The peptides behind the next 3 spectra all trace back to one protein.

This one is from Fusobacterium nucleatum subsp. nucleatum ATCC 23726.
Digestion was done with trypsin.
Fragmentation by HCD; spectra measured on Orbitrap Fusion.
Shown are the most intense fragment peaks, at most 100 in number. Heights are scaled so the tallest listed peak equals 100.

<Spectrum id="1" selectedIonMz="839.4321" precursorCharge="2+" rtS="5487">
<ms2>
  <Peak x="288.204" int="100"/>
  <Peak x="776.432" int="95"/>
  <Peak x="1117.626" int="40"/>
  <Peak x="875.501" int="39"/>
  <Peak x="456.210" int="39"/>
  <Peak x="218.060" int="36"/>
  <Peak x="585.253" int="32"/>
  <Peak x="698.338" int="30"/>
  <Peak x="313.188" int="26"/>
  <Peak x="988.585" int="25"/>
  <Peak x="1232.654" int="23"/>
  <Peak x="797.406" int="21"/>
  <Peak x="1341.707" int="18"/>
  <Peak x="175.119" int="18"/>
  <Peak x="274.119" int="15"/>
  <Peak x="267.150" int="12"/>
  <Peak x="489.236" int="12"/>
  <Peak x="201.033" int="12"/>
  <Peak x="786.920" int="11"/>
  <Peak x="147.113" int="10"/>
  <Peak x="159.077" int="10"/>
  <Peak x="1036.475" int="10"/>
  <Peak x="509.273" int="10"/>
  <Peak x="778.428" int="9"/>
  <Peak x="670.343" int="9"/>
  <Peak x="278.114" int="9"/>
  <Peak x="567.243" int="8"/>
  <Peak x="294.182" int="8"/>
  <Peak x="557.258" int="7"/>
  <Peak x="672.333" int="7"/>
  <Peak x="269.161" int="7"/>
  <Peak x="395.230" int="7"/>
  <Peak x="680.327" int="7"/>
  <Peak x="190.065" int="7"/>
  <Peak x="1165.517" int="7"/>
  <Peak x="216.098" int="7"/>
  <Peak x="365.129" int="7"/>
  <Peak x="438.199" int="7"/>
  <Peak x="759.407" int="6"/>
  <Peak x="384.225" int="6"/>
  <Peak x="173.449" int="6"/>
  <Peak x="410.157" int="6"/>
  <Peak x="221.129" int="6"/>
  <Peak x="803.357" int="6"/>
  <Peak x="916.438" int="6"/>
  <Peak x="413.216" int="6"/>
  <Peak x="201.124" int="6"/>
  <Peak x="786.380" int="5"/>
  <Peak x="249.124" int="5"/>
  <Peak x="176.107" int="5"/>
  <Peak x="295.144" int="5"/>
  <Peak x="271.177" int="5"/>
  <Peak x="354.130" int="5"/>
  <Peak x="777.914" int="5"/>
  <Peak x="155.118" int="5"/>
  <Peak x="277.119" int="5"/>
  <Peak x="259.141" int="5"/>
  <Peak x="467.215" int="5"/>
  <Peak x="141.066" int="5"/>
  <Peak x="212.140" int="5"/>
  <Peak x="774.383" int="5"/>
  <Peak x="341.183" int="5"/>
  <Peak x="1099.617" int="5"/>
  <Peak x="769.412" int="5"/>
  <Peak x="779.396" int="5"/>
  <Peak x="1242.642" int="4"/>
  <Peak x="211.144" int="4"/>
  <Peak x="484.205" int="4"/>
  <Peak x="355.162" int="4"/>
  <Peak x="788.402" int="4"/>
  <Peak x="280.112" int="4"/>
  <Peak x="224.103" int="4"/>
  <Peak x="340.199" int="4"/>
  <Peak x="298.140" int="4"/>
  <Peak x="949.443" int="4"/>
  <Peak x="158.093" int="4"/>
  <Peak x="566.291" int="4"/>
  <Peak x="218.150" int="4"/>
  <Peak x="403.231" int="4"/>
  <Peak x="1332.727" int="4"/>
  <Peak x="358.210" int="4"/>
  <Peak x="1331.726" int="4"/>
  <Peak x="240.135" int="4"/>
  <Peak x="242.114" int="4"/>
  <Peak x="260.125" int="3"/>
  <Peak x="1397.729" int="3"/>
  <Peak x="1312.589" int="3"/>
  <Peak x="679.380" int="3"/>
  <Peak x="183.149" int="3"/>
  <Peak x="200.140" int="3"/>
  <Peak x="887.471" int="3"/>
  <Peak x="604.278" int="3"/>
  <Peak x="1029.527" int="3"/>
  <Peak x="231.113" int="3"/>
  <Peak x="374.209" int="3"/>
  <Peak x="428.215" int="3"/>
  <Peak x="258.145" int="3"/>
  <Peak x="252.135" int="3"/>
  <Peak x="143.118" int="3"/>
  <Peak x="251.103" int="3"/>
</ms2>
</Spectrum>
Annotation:
* 158.09 = y1-NH3
* 159.08 = b1
* 175.12 = y1
* 216.10 = b2
* 271.18 = y2-NH3
* 288.20 = y2
* 374.21 = internal PLY
* 403.23 = y3
* 489.24 = internal PLYD
* 566.29 = y4
* 679.38 = y5
* 759.41 = y6-NH3
* 776.43 = y6
* 803.36 = b7
* 875.50 = y7
* 988.59 = y8
* 1099.62 = y9-H2O
* 1117.63 = y9
* 1232.65 = y10
* 1331.73 = y11
* 1332.73 = y11 isotope
Peptide matches:
1) [+57.0215]-TGMVDEIVPLYDLR (confidence 0.85)

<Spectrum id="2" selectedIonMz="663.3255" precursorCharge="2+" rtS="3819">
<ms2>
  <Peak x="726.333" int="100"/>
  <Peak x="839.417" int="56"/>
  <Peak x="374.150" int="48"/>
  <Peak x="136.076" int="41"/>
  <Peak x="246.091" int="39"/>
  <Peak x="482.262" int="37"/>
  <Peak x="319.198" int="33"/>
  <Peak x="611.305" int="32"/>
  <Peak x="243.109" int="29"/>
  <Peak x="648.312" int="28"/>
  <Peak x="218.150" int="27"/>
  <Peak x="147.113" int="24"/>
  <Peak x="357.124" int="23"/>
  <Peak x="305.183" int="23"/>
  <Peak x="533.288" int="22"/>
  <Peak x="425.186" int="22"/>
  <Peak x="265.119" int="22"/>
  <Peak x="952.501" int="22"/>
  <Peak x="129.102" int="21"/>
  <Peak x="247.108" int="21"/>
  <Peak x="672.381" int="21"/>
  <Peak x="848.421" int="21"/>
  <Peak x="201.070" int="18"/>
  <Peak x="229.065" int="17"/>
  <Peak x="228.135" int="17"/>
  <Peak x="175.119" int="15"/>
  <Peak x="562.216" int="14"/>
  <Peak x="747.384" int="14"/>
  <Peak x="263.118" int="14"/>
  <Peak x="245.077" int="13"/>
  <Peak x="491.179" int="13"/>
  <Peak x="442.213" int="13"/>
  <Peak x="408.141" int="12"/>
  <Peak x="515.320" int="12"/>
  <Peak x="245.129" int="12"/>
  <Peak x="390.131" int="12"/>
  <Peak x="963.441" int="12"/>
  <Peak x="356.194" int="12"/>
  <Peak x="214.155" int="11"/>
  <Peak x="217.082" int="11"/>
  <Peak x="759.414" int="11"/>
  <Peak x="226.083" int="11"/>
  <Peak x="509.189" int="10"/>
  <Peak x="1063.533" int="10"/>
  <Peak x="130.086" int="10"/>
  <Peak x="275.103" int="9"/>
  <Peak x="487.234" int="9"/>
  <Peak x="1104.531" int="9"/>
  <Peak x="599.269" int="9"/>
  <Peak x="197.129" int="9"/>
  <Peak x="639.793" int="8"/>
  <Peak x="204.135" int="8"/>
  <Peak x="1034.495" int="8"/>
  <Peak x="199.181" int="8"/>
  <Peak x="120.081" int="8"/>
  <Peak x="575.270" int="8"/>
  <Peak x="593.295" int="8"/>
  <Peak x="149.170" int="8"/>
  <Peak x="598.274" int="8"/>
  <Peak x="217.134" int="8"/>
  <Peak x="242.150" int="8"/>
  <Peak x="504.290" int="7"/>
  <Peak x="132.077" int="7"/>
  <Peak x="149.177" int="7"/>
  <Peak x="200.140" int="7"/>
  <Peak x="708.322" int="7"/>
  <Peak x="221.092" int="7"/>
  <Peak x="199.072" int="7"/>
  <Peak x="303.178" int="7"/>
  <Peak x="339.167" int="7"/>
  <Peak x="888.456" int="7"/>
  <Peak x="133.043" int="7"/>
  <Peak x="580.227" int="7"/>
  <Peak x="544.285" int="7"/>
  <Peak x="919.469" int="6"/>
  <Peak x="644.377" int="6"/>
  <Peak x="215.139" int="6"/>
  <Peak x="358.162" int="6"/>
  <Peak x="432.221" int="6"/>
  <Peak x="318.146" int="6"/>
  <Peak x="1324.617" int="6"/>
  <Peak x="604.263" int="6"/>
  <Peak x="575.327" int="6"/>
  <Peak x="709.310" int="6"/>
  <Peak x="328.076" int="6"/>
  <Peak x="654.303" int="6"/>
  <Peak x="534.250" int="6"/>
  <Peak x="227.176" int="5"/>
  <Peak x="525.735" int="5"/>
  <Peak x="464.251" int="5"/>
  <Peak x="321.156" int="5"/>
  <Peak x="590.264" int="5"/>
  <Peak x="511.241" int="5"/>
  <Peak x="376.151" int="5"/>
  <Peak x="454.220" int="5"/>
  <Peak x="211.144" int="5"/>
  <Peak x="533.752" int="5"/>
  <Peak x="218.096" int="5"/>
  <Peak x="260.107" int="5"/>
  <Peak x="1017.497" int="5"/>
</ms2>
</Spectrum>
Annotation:
* 129.10 = y1-H2O
* 130.09 = y1-NH3
* 136.08 = Imm-Y
* 147.11 = y1
* 199.18 = internal LI-CO
* 200.14 = y2-H2O
* 214.16 = internal QL-CO
* 217.08 = internal N[+0.9840]E-CO
* 218.10 = a2
* 218.15 = y2
* 227.18 = internal LI
* 229.07 = b2-NH3
* 242.15 = internal QL
* 243.11 = internal NQ
* 245.08 = internal N[+0.9840]E
* 246.09 = b2
* 247.11 = internal YT-H2O
* 265.12 = internal YT
* 319.20 = y3
* 356.19 = internal NQL
* 357.12 = b3-NH3
* 358.16 = internal IN[+0.9840]E
* 374.15 = b3
* 390.13 = internal N[+0.9840]EY-H2O
* 408.14 = internal N[+0.9840]EY
* 464.25 = y4-H2O
* 482.26 = y4
* 487.23 = b4
* 509.19 = internal N[+0.9840]EYT
* 593.30 = y5-H2O
* 611.31 = y5
* 708.32 = y6-H2O
* 709.31 = y6-NH3
* 726.33 = y6
* 839.42 = y7
* 952.50 = y8
* 1063.53 = y9-NH3
Peptide matches:
1) MNQLIN[+0.9840]EYTAK (confidence 0.99)

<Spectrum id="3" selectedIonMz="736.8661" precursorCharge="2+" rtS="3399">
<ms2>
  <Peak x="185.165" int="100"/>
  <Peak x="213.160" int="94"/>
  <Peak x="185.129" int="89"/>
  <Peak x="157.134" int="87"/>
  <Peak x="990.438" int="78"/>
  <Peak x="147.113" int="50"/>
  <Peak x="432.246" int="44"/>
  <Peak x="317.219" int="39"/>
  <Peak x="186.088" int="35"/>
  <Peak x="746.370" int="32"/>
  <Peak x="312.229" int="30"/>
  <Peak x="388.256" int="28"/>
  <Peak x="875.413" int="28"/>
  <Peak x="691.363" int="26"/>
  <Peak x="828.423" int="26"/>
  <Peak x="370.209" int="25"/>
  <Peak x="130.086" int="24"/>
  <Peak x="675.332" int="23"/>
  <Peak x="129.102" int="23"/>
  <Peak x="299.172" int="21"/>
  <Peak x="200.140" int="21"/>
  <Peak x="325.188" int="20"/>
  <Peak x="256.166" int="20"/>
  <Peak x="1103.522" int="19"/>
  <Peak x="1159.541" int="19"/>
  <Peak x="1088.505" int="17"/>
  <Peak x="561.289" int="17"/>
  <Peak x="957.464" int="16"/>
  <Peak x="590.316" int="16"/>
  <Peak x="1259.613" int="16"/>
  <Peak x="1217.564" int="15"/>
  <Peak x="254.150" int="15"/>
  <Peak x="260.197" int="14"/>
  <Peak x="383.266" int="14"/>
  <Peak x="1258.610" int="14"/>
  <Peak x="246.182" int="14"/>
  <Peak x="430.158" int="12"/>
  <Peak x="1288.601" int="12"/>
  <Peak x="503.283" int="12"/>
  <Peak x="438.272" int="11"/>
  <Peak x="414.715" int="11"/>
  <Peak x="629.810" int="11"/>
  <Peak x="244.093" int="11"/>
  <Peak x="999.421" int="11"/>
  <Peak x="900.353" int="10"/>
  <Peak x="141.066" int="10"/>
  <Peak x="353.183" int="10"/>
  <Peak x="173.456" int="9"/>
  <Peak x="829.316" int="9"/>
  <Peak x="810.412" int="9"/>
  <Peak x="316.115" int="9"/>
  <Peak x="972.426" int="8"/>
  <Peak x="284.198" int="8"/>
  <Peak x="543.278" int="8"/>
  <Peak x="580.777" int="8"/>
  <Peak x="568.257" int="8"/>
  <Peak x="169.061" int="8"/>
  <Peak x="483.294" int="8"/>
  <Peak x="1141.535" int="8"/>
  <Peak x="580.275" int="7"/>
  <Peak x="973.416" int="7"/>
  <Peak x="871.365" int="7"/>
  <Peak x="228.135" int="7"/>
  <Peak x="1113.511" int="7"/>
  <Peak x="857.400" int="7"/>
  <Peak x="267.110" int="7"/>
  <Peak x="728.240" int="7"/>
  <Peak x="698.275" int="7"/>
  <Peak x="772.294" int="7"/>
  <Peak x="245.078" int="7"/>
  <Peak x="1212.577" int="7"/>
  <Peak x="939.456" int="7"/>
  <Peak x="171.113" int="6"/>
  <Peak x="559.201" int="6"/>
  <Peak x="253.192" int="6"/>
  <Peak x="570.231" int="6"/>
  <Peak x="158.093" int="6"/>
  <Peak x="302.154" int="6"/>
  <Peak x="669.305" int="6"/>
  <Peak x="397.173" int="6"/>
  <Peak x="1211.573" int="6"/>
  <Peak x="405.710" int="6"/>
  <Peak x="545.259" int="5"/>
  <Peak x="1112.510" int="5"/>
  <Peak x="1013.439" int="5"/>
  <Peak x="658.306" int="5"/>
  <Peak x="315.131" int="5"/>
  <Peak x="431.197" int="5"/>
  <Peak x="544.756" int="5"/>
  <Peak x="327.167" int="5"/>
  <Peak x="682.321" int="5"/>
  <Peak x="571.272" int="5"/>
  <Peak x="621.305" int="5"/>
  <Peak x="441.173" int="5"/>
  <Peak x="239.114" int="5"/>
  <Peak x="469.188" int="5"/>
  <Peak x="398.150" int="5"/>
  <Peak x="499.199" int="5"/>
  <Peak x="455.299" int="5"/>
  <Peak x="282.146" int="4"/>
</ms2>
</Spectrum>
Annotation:
* 129.10 = y1-H2O
* 130.09 = y1-NH3
* 147.11 = y1
* 157.13 = a2
* 158.09 = internal AN-CO
* 171.11 = internal AV
* 185.13 = b2
* 186.09 = internal AN
* 200.14 = internal NI-CO
* 228.14 = internal NI
* 244.09 = internal NE
* 245.08 = internal DE
* 246.18 = y2
* 256.17 = b3
* 299.17 = internal LAN
* 315.13 = internal EAN
* 316.12 = internal DEA
* 317.22 = y3
* 353.18 = b4-NH3
* 370.21 = b4
* 430.16 = internal DEAN
* 432.25 = y4
* 455.30 = a5
* 483.29 = b5
* 543.28 = y5-H2O
* 561.29 = y5
* 658.31 = y6-NH3
* 675.33 = y6
* 746.37 = y7
* 857.40 = y8-H2O
* 875.41 = y8
* 972.43 = y9-H2O
* 973.42 = y9-NH3
* 990.44 = y9
* 1103.52 = y10
* 1217.56 = y11
* 1288.60 = y12
Peptide matches:
1) ALANIDEANEN[+0.9840]AVK (confidence 0.99)

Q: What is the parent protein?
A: Glutaconyl-CoA decarboxylase subunit alpha (gcdA, D5RC23).

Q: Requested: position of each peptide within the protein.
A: ALANIDEANENAVK (18-31), MNQLINEYTAK (514-524), TGMVDEIVPLYDLR (533-546).

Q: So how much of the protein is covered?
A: Coverage by residue: 39 of 584 (7%).